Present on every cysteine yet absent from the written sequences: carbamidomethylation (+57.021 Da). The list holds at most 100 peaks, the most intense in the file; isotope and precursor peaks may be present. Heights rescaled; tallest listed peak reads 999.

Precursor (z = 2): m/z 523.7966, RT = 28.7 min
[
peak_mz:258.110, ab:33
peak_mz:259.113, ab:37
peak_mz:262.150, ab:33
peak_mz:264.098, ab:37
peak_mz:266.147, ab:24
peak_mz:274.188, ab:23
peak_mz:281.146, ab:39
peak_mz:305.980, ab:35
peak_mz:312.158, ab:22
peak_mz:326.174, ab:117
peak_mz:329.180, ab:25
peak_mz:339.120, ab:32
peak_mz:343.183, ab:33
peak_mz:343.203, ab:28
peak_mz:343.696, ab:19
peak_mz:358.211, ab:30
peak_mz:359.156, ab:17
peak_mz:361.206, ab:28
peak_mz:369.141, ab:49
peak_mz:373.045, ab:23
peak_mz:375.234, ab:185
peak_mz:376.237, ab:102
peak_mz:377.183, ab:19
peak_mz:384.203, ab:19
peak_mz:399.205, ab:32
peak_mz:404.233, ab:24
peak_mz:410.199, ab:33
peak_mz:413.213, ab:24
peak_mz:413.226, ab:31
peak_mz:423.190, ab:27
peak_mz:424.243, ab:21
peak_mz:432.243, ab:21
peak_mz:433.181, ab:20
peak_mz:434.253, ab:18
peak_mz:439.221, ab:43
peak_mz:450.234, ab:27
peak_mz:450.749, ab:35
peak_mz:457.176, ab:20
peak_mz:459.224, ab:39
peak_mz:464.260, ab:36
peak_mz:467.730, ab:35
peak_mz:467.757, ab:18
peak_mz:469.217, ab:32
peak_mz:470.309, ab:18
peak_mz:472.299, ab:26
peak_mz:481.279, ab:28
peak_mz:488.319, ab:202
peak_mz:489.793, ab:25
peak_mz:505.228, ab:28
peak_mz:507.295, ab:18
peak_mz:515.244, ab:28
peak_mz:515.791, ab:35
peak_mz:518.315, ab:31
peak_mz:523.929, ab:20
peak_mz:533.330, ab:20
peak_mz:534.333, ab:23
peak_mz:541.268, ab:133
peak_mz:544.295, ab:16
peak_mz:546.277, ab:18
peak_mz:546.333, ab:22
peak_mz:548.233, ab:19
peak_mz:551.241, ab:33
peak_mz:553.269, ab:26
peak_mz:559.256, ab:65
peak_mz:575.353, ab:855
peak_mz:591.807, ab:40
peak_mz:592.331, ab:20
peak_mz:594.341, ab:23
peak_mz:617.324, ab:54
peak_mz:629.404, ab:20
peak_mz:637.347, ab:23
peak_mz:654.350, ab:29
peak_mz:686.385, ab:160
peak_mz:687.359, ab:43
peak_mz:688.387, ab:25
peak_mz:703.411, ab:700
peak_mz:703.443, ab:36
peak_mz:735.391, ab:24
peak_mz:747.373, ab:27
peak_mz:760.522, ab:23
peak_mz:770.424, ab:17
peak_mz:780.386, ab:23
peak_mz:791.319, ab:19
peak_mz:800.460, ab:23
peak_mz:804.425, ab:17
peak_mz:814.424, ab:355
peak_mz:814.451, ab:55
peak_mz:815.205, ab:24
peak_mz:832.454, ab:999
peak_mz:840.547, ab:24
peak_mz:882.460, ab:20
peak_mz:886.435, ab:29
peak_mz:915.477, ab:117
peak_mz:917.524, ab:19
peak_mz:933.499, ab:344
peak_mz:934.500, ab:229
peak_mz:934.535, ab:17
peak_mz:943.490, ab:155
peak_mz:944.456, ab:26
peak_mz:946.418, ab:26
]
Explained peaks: y2 262.150 | y3 375.234 | y4 488.319 | y5 575.353 | y6 703.411 | y7 832.454 | y8 933.499 | y3-NH3 358.211 | y4-H2O 470.309 | y6-NH3 686.385 | y6-H2O²⁺ 343.203 | y6-NH3²⁺ 343.696 | b3-H2O 326.174 | b6-H2O 654.350 | EQ internal 258.110 | QSL internal 329.180 | TEQ internal 359.156 | y3 iso1 376.237 | y8 iso1 934.500
Peptide matches:
* LTEQSLLSR, 99%
Formula: C44H79N13O16
Intensity explained: 59%
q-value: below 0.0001
Precursor neutral mass: 1045.579 Da

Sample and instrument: Derived from Caulobacter vibrioides NA1000. The sample: strain: NA1000; material: whole cells. The peptides come from proteins digested with trypsin. The data come from timsTOF Pro.